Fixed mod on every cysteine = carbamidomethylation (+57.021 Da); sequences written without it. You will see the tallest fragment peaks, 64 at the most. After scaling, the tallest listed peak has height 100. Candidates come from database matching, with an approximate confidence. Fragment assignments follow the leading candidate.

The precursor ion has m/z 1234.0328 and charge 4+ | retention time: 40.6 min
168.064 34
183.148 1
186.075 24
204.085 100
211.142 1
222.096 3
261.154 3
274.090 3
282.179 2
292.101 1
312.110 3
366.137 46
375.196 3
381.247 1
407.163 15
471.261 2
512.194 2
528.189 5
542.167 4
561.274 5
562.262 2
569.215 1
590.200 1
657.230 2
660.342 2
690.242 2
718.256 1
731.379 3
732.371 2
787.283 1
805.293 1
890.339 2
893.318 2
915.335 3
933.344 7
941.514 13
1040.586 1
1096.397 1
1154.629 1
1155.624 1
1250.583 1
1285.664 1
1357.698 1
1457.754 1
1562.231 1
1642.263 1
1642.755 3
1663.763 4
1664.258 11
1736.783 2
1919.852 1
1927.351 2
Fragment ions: no ion series assigned
Call: no peptide assigned

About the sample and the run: The proteins had been digested by trypsin. Fragmentation method: HCD.